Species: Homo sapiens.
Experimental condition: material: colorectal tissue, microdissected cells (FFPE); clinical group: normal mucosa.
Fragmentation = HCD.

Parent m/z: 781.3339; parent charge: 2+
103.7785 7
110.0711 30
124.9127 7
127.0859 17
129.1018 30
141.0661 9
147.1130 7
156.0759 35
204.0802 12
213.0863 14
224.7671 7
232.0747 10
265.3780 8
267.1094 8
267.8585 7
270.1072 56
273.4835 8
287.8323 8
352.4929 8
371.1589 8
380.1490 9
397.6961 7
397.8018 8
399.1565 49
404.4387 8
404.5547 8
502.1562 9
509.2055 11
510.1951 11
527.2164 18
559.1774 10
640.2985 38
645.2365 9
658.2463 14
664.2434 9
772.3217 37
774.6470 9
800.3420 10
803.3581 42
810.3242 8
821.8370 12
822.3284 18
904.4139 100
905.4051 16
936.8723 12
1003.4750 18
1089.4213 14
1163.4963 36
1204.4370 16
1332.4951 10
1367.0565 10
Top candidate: GPDEC[+57.0215]VTYIQNEH
Chance of being right: 0.99
Formula: C65H96N18O25S
Theoretical neutral mass: 1560.6515 Da
Error: +1.1 ppm
Explained intensity: 57%
Protein: Alpha-N-acetylgalactosaminide alpha-2,6-sialyltransferase 6 (ST6GALNAC6, Q969X2)
Protein positions: 288-300
Observed mass: 1560.653 Da
Stretches of unproven order: G1-D3, E4-C5, N11-E12
Peak labels: Imm-H = 110.07, a2 = 127.09, y1 = 156.08, int PD = 213.09, y2-H2O = 267.11, b3 = 270.11, int PDEC[+57.0215] = 502.16, y4-H2O = 509.21, y4-NH3 = 510.20, y4 = 527.22, b5 = 559.18, y5 = 640.30, b6 = 658.25, p-H2O++ = 772.32, y6 = 803.36, y7 = 904.41, y8 = 1003.48, b10 = 1163.50